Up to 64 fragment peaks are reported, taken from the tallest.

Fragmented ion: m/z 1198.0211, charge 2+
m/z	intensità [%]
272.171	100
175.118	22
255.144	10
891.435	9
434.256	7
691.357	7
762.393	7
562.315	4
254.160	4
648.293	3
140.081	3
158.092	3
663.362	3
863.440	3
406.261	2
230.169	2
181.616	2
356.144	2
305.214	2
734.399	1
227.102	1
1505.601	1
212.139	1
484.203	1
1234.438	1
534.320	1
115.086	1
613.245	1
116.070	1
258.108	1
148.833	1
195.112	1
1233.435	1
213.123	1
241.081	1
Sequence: (+304.21)-EQEAEPEEQEEDSSSDPR
Confidence: 0.90
Elemental formula: C89[13C]7H148N24[15N]2O45 | Matched intensity: 91% | Bonds covered: 8 of 17 | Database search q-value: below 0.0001 | Protein match: Microfibrillar-associated protein 1 (MFAP1, P55081) | Taxon: Homo sapiens
Peak annotations: y1 (175.12), y2 (272.17), y6 (648.29), b1 (434.26), b2 (562.32), b3 (691.36), b4 (762.39), b5 (891.44), y1-NH3 (158.09), y2-H2O (254.16), y2-NH3 (255.14), a1 (406.26), a2 (534.32), a3 (663.36), a4 (734.40), a5 (863.44), int. EP (227.10), int. QE (258.11), int. EPE (356.14), int. PEEQ (484.20), int. PEEQE (613.25), whole tag (305.21)

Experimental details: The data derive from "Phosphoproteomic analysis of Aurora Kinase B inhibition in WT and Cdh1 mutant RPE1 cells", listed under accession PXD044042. Organism: Homo sapiens. Urea lysis, reduction/alkylation, LysC/trypsin digestion, TMT16 labelling, pooling, Fe-NTA phosphopeptide enrichment, StageTip desalting; hrMS2 on Orbitrap Eclipse (flow-through fractionated by basic reverse phase for RTS-SPS-MS3). Experimental condition: strain: RPE1; material: cells; tmt mix: wild type and Cdh1 mutant, barasertib and untreated. The protease here was trypsin. Mass spectrometer: Orbitrap Eclipse. Fragmentation method: HCD.